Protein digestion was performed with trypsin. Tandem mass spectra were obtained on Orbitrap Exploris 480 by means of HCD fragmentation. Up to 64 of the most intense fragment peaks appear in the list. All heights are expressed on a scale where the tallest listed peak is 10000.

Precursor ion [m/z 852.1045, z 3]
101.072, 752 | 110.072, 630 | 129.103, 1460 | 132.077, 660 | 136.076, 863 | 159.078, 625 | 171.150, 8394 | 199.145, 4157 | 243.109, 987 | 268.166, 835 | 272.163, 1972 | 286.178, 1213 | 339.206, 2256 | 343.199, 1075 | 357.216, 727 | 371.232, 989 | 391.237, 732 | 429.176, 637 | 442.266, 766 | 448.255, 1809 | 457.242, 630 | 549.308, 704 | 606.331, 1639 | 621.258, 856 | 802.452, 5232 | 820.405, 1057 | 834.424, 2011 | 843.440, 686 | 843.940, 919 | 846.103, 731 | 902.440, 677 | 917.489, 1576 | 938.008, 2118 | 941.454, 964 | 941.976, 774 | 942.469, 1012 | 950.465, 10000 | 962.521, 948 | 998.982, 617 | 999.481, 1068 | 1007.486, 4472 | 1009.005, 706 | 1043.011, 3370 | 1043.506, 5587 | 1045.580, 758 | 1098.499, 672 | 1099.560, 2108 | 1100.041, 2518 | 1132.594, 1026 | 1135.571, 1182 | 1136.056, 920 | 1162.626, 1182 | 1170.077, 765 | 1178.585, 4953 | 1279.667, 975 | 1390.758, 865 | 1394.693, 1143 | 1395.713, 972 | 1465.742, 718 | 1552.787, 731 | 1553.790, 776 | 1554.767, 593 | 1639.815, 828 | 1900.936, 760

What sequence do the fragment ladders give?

The precursor, m/z 852.1045 with charge state 3+, has neutral mass 2553.292 Da.

y-ion series, C-terminus onward, starting at 19.018 (water plus a proton):
y? 391.237: +372.219 = an unread stretch
y? 448.255: +57.018 = G
y? 549.308: +101.053 = T
y? 606.331: +57.023 = G
y? 802.452: +196.121 = a gap that fits P + V (order open)
y? 917.489: +115.037 = D
y? 1045.580: +128.091 = K
y? 1132.594: +87.014 = S
y? 1279.667: +147.073 = F
y? 1394.693: +115.026 = D
y? 1465.742: +71.049 = A
y? 1552.787: +87.045 = S
y? 1639.815: +87.028 = S
From the last y ion to the whole peptide (MH+): 914.48 = an unread stretch

b series, N-terminal residue first, counted from a proton (1.007):
b2 199.145: +198.138 = a gap consistent with V + V
b3 286.178: +87.033 = S
b4 357.216: +71.038 = A

From b 357.216, y 1639.815 and the neutral mass: 558.28 = an unread stretch

Combined: (198.138 Da)SA(558.28 Da)SSADFSKD(196.121 Da)GTG(372.219 Da). These steps give only the mass of each gap.

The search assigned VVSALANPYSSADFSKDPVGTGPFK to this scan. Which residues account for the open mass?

198.138 Da is VV, whose residues add up to 198.137.
558.28 Da is LANPY, whose residues add up to 558.280.
196.121 Da is PV, whose residues add up to 196.121.
372.219 Da is PFK, whose residues add up to 372.216.
Total: 2553.275 Da calculated, 2553.292 Da from the precursor.

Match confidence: very high, 99%
Fragment ions: 129.103 y(1)-H2O, 136.076 imm(Y), 159.078 int(SA), 171.150 a(2), 199.145 b(2), 268.166 b(3)-H2O, 272.163 int(SAL), 286.178 b(3), 339.206 b(4)-H2O, 343.199 int(SALA), 357.216 b(4), 371.232 int(VSAL), 391.237 y(3), 448.255 y(4), 549.308 y(5), 606.331 y(6), 621.258 int(PYSSAD), 802.452 y(8), 820.405 y(16) 2+, 846.103 prec-H2O 3+, 917.489 y(9), 941.454 y(18)-H2O 2+, 950.465 y(18) 2+, 998.982 y(19)-NH3 2+, 999.481 y(19)-NH3 2+ 13C, 1007.486 y(19) 2+, 1043.011 y(20) 2+, 1043.506 y(20) 2+ 13C, 1045.580 y(10), 1099.560 y(21) 2+, 1132.594 y(11), 1170.077 y(23)-NH3 2+, 1178.585 y(23) 2+, 1279.667 y(12), 1394.693 y(13), 1465.742 y(14), 1552.787 y(15), 1553.790 y(15) 13C, 1639.815 y(16)